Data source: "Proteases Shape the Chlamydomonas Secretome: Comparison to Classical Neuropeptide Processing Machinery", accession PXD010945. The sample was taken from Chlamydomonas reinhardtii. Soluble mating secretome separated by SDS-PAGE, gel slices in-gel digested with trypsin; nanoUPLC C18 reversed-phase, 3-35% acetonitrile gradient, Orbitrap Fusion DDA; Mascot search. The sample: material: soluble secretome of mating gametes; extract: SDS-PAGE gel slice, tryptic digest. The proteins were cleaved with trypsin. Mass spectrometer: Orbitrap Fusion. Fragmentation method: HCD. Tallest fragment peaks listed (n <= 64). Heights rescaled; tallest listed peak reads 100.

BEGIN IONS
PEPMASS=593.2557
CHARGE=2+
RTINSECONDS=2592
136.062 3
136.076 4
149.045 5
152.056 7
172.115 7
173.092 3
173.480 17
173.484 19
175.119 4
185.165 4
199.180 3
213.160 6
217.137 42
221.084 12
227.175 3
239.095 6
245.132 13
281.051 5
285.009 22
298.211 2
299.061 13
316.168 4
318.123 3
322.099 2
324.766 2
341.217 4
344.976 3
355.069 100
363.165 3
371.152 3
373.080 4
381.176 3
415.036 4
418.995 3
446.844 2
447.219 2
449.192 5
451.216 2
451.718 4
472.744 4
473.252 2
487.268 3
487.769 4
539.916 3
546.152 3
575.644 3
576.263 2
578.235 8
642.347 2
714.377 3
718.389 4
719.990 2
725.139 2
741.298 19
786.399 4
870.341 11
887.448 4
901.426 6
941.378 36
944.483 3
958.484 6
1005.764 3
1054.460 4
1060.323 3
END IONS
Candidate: MLAEYENC[Carbamidomethyl]R (firm)
Elemental formula: C48H76N14O17S2
Calculated mass: 1184.4954 Da
Share of listed intensity explained: 31%
Cleavages seen: 7 of 8
Observed mass: 1184.497 Da
Residues whose order the peaks leave open: N7-C8
Peak annotations: y1 (175.12), y3 (449.19), y4 (578.24), y5 (741.30), y5++ (371.15), y6 (870.34), y7 (941.38), y8 (1054.46), b2 (245.13), b3 (316.17), y2-NH3 (318.12), a2 (217.14), imm Y (136.08)